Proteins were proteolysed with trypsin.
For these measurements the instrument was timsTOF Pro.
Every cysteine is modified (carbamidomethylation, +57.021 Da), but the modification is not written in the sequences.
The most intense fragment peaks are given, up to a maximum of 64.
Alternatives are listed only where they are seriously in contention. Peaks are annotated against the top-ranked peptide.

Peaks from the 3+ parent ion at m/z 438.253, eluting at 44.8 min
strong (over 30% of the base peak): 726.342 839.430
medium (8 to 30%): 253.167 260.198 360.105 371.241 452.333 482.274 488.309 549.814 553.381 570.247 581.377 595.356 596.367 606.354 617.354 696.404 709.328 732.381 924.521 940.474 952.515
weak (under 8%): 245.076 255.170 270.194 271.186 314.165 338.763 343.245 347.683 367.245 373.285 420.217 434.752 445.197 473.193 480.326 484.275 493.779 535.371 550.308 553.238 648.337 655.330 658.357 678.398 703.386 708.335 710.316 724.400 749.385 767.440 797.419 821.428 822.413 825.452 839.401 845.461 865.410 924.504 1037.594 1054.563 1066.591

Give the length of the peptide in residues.
Residue count: 11.

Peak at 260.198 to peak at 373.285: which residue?
They sit 113.087 apart, and that matches leucine or isoleucine (L/I) (residue mass 113.084).

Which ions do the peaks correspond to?
260.198 -> y2 | 343.245 -> a3 | 360.105 -> int. DED | 367.245 -> int. LRP | 371.241 -> b3 | 373.285 -> y3 | 473.193 -> int. LDED | 482.274 -> int. RPLD | 488.309 -> y4 | 549.814 -> y9^2 | 553.381 -> a5 | 581.377 -> b5 | 606.354 -> y10^2 | 617.354 -> y5 | 678.398 -> b6-H2O | 696.404 -> b6 | 732.381 -> y6 | 825.452 -> b7 | 845.461 -> y7 | 924.504 -> y8-H2O | 940.474 -> b8

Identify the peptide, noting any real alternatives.
1. TLRPLDEDIIK (firm, 99%)

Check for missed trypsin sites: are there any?
Missed cleavages: none.

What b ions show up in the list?
b3, b5, b6, b7 and b8.

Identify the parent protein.
Pyruvate dehydrogenase E1 component subunit beta (EDS130_LOCUS19250, A0A814N0G4, Adineta ricciae), residues 298 to 308; it is shared, with other genes numbering 2.